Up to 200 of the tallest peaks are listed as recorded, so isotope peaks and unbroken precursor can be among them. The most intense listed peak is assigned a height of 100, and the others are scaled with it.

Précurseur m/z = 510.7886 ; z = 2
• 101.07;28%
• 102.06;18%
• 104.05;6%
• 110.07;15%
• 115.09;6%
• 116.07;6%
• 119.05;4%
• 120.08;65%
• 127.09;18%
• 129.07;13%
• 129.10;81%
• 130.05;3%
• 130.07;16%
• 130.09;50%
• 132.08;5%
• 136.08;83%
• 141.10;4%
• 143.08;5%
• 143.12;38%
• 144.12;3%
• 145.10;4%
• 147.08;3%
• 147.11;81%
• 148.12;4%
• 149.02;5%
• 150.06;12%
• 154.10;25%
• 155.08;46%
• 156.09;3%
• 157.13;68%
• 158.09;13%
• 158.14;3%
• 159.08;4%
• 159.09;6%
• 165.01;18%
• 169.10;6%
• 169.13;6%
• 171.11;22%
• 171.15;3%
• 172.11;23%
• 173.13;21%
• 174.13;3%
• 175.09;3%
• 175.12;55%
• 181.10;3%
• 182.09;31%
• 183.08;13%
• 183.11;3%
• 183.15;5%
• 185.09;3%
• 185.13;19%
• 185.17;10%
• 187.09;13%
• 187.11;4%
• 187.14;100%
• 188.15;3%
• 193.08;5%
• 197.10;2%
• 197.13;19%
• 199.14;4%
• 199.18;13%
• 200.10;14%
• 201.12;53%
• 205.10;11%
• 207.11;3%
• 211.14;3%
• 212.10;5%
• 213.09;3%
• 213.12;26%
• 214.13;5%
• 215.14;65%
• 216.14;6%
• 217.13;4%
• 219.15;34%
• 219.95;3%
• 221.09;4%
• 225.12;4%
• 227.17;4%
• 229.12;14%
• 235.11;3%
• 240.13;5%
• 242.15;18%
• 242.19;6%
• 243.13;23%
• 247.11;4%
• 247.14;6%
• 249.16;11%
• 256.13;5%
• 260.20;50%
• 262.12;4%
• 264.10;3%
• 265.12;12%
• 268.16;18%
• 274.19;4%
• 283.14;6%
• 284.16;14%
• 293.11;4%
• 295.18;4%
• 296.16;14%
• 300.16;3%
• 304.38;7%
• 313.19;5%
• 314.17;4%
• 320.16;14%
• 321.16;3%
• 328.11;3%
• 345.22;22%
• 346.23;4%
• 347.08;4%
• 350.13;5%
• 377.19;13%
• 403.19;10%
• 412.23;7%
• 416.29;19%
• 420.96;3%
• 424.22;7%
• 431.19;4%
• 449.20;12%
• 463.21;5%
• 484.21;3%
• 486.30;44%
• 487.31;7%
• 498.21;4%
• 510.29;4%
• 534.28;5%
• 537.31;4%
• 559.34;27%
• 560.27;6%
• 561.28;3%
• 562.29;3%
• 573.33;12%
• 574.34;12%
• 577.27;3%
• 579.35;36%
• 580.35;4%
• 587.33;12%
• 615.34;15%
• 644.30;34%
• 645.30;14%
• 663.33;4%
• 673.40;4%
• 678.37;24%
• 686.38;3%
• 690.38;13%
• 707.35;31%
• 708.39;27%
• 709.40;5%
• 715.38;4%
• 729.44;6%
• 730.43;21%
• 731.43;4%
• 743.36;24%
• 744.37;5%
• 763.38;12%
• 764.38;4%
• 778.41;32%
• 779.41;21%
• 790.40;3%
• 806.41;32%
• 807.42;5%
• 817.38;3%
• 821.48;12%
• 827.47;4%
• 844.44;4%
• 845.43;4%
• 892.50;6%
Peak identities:
| m/z | ion |
|---|---|
| 147.11 | y1 |
| 260.20 | y2 |
| 416.29 | y4 |
| 579.35 | y5 |
| 708.39 | y6 |
| 821.48 | y7 |
| 200.10 | b2 |
| 313.19 | b3 |
| 129.10 | y1-H2O |
| 130.09 | y1-NH3 |
| 242.19 | y2-H2O |
| 690.38 | y6-H2O |
| 182.09 | b2-H2O |
| 183.08 | b2-NH3 |
| 295.18 | b3-H2O |
| 296.16 | b3-NH3 |
| 424.22 | b4-H2O |
| 644.30 | b6-H2O |
| 101.07 | a1 |
| 172.11 | a2 |
| 314.17 | AIE internal |
| 320.16 | YGV internal |
| 350.13 | EYG internal |
| 449.20 | EYGV internal |
| 102.06 | immonium E |
| 136.08 | immonium Y |
| 148.12 | y1 isotope |
| 580.35 | y5 isotope |
| 645.30 | b6-H2O isotope |
| 709.40 | y6 isotope |
ID: QAIEYGVIK
Estimated probability: 99%
PTMs: none
Formula: C47H77N11O14
Calculated monoisotopic mass: 1019.5651 Da
Bonds covered: 6 of 8
Stretches of unproven order: Q1-A2, G6-V7

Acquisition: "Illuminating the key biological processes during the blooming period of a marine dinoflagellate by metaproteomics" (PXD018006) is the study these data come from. The analysed material came from Prorocentrum donghaiense. Sample details: material: cells (field phytoplankton); setting: coastal sea, dinoflagellate bloom area; extract: tryptic peptides, high-pH reversed-phase fraction. Protease used: trypsin. Precursors were fragmented using HCD; instrument: Q Exactive HF.